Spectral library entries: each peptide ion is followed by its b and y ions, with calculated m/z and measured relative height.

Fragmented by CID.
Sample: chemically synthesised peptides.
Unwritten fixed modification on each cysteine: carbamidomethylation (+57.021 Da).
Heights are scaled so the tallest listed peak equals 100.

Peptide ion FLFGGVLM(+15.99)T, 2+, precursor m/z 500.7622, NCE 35
261.160;17 b2
267.101;9 y2
380.185;40 y3
408.228;10 b3
465.250;6 b4
479.253;100 y4
522.271;2 b5
536.275;3 y5
593.296;8 y6
621.340;48 b6
734.424;11 b7
740.365;11 y7
881.459;27 b8

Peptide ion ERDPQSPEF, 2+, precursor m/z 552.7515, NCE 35
166.086;5 y1
286.151;7 b2
295.129;2 y2
357.164;1 b6^2
392.182;100 y3
401.178;7 b3
405.691;2 b7^2
470.212;29 b8^2
479.214;38 y4
488.230;1 y8^2
498.231;1 b4
607.272;1 y5
626.289;31 b5
704.325;6 y6
713.321;81 b6
810.374;1 b7
819.352;13 y7
939.417;17 b8
975.453;1 y8

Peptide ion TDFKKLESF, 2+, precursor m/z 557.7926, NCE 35
166.086;3 y1
217.082;6 b2
246.626;1 b4^2
253.118;9 y2
312.174;1 y5^2
364.150;3 b3
367.216;2 b6^2
376.221;2 y6^2
382.161;1 y3
431.737;3 b7^2
449.755;100 y7^2
475.253;9 b8^2
492.245;1 b4
495.245;1 y4
507.269;6 y8^2
620.340;2 b5
623.340;11 y5
733.424;10 b6
751.435;9 y6
862.467;9 b7
898.503;9 y7
949.499;2 b8
1013.530;1 y8

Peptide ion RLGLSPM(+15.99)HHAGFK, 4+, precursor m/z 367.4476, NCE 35
147.113;1 y1
147.594;1 y2^2
164.111;1 b3^2
176.105;1 y3^2
187.104;1 y5^3
211.624;2 y4^2
220.653;1 b4^2
264.169;11 b5^2
270.192;2 b2
280.153;5 y5^2
294.181;1 y2
303.497;1 b8^3
312.695;1 b6^2
314.153;39 y8^3
327.214;13 b3
343.164;24 y9^3
348.682;4 y6^2
349.184;4 b9^3
372.863;1 b10^3
380.859;1 y10^3
386.213;2 b7^2
391.870;1 b11^3
399.866;1 y11^3
422.200;8 y7^2
422.240;8 y4
437.561;2 y12^3
440.298;40 b4
454.742;1 b8^2
470.727;100 y8^2
514.243;12 y9^2
523.272;1 b9^2
527.330;9 b5
559.299;1 y5
570.785;1 y10^2
587.301;1 b11^2
624.383;1 b6
696.358;1 y6
771.418;1 b7
843.393;1 y7
940.446;1 y8